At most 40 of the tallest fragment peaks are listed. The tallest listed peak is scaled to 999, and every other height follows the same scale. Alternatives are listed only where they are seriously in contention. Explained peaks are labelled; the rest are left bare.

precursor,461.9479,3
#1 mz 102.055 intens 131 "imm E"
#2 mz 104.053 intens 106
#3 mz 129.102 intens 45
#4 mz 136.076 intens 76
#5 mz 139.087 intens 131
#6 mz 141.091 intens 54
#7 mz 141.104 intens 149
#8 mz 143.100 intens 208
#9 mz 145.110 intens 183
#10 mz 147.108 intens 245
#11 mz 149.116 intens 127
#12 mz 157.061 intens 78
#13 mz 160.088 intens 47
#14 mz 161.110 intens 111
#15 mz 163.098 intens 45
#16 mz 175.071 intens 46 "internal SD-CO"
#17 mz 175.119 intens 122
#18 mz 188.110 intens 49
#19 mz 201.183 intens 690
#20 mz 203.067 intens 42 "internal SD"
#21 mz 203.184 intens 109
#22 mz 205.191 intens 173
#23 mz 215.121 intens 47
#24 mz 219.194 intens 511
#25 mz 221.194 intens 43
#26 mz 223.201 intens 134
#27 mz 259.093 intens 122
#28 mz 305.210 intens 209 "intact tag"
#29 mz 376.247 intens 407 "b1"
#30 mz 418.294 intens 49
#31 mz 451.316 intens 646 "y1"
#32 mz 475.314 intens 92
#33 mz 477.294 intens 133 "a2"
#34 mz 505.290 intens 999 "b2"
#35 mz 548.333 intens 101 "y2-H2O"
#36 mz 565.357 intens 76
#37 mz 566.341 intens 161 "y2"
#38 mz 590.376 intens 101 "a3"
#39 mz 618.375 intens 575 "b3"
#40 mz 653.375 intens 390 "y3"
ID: (+304.21)-AEIISDK(+304.21) (confidence 0.99)
Precursor mass error: -0.9 ppm
Bond coverage: 6 of 6
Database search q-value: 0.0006
Protein: Heteroous nuclear ribonucleoprotein A0 (A0A3Q1ECW1)
Protein positions: 133-139
Protein's organism: Acanthochromis polyacanthus

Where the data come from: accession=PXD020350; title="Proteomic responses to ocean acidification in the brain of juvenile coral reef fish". The biological material was derived from Acanthochromis polyacanthus. Experimental condition: material: whole brain; time: juvenile, 5 weeks old; extract: protein, tryptic peptides, SCX fractionated; mixed channels: control and elevated CO2 (short-term, long-term, inter-generational) for sensitive and tolerant parental phenotypes. The enzyme used for digestion was trypsin. Measured on Q Exactive HF.